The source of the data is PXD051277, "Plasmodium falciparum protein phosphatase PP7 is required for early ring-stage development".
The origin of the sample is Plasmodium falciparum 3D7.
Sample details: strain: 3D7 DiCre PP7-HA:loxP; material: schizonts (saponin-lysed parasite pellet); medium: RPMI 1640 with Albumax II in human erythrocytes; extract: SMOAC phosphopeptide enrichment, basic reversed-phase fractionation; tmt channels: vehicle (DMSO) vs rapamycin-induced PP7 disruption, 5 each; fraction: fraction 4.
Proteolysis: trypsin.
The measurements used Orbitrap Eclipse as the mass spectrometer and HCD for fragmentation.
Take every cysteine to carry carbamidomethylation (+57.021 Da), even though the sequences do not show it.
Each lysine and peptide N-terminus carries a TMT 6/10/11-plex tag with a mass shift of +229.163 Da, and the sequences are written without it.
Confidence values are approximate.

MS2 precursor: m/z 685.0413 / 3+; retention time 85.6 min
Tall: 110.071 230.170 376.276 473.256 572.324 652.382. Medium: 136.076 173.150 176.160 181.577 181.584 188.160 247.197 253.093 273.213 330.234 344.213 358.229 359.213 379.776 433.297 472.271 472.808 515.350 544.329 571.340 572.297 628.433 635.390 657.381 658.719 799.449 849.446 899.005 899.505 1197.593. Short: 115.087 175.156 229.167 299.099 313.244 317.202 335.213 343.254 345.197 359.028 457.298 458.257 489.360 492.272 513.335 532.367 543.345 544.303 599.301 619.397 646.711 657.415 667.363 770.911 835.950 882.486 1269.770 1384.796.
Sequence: QNVDIT[+79.9663]EADIIRK 0.99
Modifications: phosphorylation on T6 | Chemical formula: C80[13C]8H152N21[15N]2O30P | Precursor mass error: -0.1 ppm | Matched intensity: 48% | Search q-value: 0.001 | Protein: PRE-binding protein (PF3D7_1011800, Q8IJS7) | Location: 417-429 | Observed mass: 2052.102 Da
Fragment ions:
376.276: y1
379.776: y4^2
472.808: y6^2
358.229: b1
472.271: b2
571.340: b3
799.449: b5
515.350: y2-NH3
628.433: y3-NH3
1269.770: y9-H3PO4
635.390: y9-H3PO4^2
1384.796: y10-H3PO4
882.486: b6-H3PO4
1197.593: b9-H3PO4
330.234: a1
543.345: a3
652.382: precursor-H3PO4^3
230.170: intact tag